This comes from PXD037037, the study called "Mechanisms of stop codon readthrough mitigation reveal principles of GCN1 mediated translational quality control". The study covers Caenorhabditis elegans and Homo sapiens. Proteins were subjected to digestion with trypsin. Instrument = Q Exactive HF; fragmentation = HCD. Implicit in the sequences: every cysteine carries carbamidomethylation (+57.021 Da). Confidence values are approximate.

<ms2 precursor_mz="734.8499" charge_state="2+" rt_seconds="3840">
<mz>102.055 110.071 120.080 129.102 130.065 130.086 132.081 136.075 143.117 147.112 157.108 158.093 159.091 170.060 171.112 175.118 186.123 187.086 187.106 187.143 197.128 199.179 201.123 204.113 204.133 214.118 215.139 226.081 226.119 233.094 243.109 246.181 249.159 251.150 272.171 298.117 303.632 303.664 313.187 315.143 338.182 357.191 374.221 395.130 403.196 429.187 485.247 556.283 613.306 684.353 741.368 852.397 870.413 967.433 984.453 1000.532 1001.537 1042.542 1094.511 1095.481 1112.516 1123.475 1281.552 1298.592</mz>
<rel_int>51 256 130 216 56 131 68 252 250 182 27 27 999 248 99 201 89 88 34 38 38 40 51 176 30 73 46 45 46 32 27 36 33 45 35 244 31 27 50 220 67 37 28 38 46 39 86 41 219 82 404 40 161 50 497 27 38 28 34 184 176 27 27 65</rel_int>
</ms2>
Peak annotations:
175.118 → y1 +R
338.182 → y2 +Y
556.283 → y4 +AF
613.306 → y5 +G
684.353 → y6 +A
741.368 → y7 +G
870.413 → y8 +E
1112.516 → y10 +QN
1298.592 → y11 +W
171.112 → b2 +AV
357.191 → b3 +W
485.247 → b4 +Q
984.453 → b10
157.108 → y1-H2O
158.093 → y1-NH3
852.397 → y8-H2O
1094.511 → y10-H2O
1095.481 → y10-NH3
1281.552 → y11-NH3
967.433 → b10-NH3
143.117 → a2
243.109 → internal QN
315.143 → internal WQ
429.187 → internal WQN
102.055 → imm. E
120.080 → imm. F
136.075 → imm. Y
159.091 → imm. W
ID: AVWQNEGAGAFYR (near certain, 99%)
Elemental formula: C67H93N19O19 | Calculated mass: 1467.6895 Da | Error: -2.9 ppm | Cleavages seen: 11 of 12 | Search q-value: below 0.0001 | Neutral mass: 1467.685 Da | Stretches of unproven order: A1-V2